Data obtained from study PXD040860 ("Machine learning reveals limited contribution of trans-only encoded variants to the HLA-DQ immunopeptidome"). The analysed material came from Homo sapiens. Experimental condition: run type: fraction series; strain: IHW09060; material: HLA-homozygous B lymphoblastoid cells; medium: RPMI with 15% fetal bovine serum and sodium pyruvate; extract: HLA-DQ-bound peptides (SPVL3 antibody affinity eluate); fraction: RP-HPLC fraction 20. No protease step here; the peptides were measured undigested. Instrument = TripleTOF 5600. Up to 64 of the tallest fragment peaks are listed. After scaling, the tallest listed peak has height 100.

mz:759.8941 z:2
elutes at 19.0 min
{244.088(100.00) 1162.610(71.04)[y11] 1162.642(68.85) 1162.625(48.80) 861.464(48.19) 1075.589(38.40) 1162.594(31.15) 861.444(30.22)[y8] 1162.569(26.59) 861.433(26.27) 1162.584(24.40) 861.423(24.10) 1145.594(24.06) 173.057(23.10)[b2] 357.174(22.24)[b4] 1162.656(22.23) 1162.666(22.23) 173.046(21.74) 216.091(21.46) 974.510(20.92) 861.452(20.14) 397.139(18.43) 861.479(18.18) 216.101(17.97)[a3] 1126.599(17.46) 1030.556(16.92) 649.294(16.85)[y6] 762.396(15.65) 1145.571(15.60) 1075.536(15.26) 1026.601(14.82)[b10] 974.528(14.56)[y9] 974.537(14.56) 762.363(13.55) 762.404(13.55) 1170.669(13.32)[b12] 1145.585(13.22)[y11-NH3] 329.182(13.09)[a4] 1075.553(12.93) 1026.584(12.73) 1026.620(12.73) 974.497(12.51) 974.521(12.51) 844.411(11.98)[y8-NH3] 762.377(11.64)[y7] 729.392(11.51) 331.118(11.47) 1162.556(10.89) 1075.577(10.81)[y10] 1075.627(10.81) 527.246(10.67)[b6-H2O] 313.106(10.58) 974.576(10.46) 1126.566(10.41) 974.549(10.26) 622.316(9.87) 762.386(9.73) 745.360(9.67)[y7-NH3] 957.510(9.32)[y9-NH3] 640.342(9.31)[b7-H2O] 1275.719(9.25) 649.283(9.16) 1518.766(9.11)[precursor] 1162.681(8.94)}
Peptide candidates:
1. DGAISTIVLRGSTDN (99%)
Formula: C62H107N19O25
Theoretical neutral mass: 1517.7686 Da
Matched intensity: 26%
Bonds covered: 9 of 14
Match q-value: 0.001